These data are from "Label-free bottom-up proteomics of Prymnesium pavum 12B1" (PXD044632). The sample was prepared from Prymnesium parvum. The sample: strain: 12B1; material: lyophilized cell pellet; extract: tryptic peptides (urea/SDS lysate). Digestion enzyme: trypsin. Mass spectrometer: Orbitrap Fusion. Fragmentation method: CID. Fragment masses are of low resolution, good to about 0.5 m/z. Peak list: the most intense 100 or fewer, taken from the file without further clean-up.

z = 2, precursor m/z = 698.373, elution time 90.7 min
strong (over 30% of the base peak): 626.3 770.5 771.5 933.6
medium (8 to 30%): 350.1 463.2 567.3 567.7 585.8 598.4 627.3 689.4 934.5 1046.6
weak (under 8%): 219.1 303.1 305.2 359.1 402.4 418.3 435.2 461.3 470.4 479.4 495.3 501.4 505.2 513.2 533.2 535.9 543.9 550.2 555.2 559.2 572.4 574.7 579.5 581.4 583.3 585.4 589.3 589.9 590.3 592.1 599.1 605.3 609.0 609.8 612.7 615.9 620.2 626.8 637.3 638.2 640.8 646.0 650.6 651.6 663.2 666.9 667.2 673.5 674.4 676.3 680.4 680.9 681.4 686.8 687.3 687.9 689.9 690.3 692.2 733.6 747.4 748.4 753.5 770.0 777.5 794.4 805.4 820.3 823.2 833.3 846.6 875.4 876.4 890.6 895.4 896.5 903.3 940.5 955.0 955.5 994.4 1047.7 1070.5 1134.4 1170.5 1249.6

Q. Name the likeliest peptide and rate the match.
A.
* FAMLYPTAVVQR: firm, 99%

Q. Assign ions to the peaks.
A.
b(2)	219.1
b(3)	350.1
y(3)	402.4
a(4)	435.2
b(4)	463.2
y(4)	501.4
y(10)++	589.3
a(5)	598.4
b(5)	626.3
y(6)	673.5
parent-H2O++	689.4
y(7)-NH3	753.5
y(7)	770.5
y(7) isotope	771.5
b(8)	895.4
b(8) isotope	896.5
y(8)	933.6
y(8) isotope	934.5
b(9)	994.4
y(9)	1046.6
y(9) isotope	1047.7

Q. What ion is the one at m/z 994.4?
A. The ion observed at m/z 994.4 is b(9). It represents the first 9 residues (FAMLYPTAV), charge 1+.

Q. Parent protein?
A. Alpha,alpha-trehalose-phosphate synthase (UDP-forming) (AB1Y20_007584, A0AB34IVF4), residues 978 to 989.

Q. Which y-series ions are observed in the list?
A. y3, y4, y6, y7, y8, y9 and y10.

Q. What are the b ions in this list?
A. b2, b3, b4, b5, b8 and b9.